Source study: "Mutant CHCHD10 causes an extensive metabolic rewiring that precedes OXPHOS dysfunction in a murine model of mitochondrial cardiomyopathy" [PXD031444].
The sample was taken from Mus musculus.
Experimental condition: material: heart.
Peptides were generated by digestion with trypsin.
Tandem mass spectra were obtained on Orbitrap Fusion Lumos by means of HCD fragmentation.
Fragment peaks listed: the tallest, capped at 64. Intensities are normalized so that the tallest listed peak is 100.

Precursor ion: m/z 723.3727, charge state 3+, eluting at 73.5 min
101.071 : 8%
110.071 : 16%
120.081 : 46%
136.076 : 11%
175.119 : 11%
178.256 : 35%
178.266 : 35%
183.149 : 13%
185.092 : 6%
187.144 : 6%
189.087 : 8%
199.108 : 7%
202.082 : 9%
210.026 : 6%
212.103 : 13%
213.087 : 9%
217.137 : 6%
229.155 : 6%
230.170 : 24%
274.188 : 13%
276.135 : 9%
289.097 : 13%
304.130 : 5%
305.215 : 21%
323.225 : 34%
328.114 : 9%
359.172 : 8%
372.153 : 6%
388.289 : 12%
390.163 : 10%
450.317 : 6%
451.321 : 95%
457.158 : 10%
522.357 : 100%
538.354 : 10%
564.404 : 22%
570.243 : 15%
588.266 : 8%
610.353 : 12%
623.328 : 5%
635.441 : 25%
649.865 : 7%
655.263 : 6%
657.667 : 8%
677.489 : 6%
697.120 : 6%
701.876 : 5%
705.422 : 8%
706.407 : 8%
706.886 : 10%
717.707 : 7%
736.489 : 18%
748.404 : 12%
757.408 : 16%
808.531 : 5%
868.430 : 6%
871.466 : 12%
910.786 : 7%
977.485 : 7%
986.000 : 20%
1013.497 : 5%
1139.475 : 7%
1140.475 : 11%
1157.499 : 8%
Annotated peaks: 451.321 [y1 +K(tmtpro)]; 522.357 [y2 +A]; 635.441 [y3 +L]; 736.489 [y4 +T]; 189.087 [b2 +TS]; 390.163 [b4 +NS]; 588.266 [b6 +PT]; 1157.499 [b11]; 372.153 [b4-H2O]; 1140.475 [b11-NH3]; 328.114 [int PDD]; 457.158 [int PDDE]; 570.243 [int PDDEL]; 101.071 [Q immonium]; 120.081 [F immonium]; 305.215 [whole tag]
Assignment: TSNSPTPDDELFQTLAK(tmtpro) (high)
PTMs: a TMTpro tag on K17
Bonds covered: 8 of 16
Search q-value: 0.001
Residues the ladder does not order: T1-S2, N3-S4, P5-T6, P7-L11, F12-Q13